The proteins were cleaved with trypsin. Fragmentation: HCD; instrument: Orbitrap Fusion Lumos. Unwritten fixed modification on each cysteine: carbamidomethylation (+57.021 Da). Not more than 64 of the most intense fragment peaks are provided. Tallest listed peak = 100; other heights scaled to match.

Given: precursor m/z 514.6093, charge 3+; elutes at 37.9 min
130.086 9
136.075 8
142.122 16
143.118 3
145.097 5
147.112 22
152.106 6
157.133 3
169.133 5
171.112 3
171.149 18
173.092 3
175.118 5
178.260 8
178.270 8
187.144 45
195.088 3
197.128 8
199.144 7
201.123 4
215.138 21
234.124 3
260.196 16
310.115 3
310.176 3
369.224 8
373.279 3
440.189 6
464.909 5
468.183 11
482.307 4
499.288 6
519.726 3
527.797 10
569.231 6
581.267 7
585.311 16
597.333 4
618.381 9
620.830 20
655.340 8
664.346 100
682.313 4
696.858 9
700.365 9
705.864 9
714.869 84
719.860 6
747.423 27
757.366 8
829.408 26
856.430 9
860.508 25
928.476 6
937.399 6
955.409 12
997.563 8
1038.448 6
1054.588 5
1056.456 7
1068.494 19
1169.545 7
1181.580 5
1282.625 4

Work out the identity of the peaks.
m/z 130.086: y1-NH3
m/z 147.112: y1
m/z 187.144: y3^2+
m/z 195.088: GH internal
m/z 197.128: b2-H2O
m/z 215.138: b2
m/z 260.196: y2
m/z 310.115: DGH internal
m/z 373.279: y3
m/z 499.288: y9^2+
m/z 527.797: y10^2+
m/z 585.311: y11^2+
m/z 618.381: y6
m/z 620.830: y12^2+
m/z 655.340: y13-H2O^2+
m/z 664.346: y13^2+
m/z 682.313: b7
m/z 705.864: y14-H2O^2+
m/z 714.869: y14^2+
m/z 747.423: y7
m/z 860.508: y8
m/z 997.563: y9
m/z 1054.588: y10
m/z 1169.545: b12
m/z 1282.625: b13

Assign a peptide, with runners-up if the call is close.
ITSADGHIESSALLK
Reliability: 99%

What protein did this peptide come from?
Oxidation resistance protein 1 (OXR1, A0A2I3MFX2, Papio anubis), residues 534 to 548.

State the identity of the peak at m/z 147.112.
m/z 147.112: y1, the last residue (K), charge 1+.

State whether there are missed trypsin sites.
The peptide contains none.